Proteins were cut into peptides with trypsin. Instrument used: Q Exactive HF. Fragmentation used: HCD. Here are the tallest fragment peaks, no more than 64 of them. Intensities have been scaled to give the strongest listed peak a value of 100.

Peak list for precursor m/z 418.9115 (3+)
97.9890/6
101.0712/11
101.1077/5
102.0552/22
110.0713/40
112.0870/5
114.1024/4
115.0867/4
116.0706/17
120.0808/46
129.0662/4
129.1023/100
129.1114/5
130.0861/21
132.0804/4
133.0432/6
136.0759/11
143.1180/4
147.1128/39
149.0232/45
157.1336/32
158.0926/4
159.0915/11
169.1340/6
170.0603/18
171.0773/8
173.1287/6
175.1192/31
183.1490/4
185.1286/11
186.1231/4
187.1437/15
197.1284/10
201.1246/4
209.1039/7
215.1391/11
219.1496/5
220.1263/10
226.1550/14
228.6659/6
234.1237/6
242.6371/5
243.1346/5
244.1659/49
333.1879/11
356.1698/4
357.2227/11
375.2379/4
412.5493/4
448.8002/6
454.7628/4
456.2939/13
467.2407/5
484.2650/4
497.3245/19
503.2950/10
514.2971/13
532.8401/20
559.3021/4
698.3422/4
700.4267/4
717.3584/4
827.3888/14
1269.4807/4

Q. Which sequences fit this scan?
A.
1) KFAHALETLPK (confidence 99%)

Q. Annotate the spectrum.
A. 101.1077: a1, 102.0552: imm. E, 110.0713: imm. H, 120.0808: imm. F, 129.1023: y1-18, 130.0861: y1-17, 147.1128: y1, 226.1550: y2-18, 234.1237: b4-17^2, 242.6371: b4^2, 244.1659: y2, 356.1698: int. FAH, 454.7628: y8^2, 467.2407: b4-17, 484.2650: b4, 700.4267: y6

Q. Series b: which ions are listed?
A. b4.

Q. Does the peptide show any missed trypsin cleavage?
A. 1 in total, after K1.

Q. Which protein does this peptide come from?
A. T-complex protein 1 subunit theta (cct-8, Q9N358), residues 440 to 450.

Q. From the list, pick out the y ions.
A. y1, y2, y6 and y8.